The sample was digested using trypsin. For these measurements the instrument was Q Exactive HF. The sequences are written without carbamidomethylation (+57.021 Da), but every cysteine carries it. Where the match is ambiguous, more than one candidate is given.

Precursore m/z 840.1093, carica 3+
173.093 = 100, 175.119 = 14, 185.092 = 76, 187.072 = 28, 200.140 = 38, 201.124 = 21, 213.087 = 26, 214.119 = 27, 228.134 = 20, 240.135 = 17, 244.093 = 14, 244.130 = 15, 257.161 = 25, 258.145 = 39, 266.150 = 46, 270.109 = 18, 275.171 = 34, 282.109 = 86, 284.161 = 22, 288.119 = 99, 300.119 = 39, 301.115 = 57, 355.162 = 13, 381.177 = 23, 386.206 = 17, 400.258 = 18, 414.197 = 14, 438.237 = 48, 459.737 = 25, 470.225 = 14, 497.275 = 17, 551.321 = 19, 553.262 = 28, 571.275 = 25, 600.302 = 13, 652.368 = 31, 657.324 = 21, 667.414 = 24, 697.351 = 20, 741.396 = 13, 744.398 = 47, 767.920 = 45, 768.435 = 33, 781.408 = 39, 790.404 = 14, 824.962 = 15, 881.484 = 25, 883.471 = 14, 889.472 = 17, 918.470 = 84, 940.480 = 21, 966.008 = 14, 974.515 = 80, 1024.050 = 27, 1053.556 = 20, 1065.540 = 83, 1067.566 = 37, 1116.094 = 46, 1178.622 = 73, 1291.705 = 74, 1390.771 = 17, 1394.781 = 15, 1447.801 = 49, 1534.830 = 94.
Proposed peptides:
1. TADPSVGENISGVILFHETLYQK: 0.99
Bonds covered: 18 of 22
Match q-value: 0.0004
Order not fixed by the main ion series: T1-A2, G7-E8, N9-I10, Q22-K23
Annotated peaks:
173.093 = 100 (b2), 175.119 = 14 (n/a), 185.092 = 76 (internal-PS), 187.072 = 28 (internal-AD), 200.140 = 38 (internal-NI-CO), 201.124 = 21 (internal-IS), 213.087 = 26 (internal-DP), 214.119 = 27 (n/a), 228.134 = 20 (internal-NI), 240.135 = 17 (n/a), 244.093 = 14 (internal-EN), 244.130 = 15 (internal-SVG), 257.161 = 25 (y2-H2O), 258.145 = 39 (y2-NH3), 266.150 = 46 (internal-PSV-H2O), 270.109 = 18 (b3-H2O), 275.171 = 34 (y2), 282.109 = 86 (internal-DPS-H2O), 284.161 = 22 (internal-PSV), 288.119 = 99 (b3), 300.119 = 39 (internal-DPS), 301.115 = 57 (internal-GEN), 355.162 = 13 (n/a), 381.177 = 23 (n/a), 386.206 = 17 (n/a), 400.258 = 18 (n/a), 414.197 = 14 (internal-GENI), 438.237 = 48 (y3), 459.737 = 25 (y7++), 470.225 = 14 (internal-PSVGE), 497.275 = 17 (n/a), 551.321 = 19 (y4), 553.262 = 28 (b6-H2O), 571.275 = 25 (b6), 600.302 = 13 (n/a), 652.368 = 31 (y5), 657.324 = 21 (n/a), 667.414 = 24 (n/a), 697.351 = 20 (n/a), 741.396 = 13 (n/a), 744.398 = 47 (y20+++), 767.920 = 45 (y13++), 768.435 = 33 (n/a), 781.408 = 39 (y6), 790.404 = 14 (n/a), 824.962 = 15 (n/a), 881.484 = 25 (y15++), 883.471 = 14 (n/a), 889.472 = 17 (n/a), 918.470 = 84 (y7), 940.480 = 21 (n/a), 966.008 = 14 (y17-NH3++), 974.515 = 80 (y17++), 1024.050 = 27 (y18++), 1053.556 = 20 (n/a), 1065.540 = 83 (y8), 1067.566 = 37 (y19++), 1116.094 = 46 (y20++), 1178.622 = 73 (y9), 1291.705 = 74 (y10), 1390.771 = 17 (y11), 1394.781 = 15 (n/a), 1447.801 = 49 (y12), 1534.830 = 94 (y13).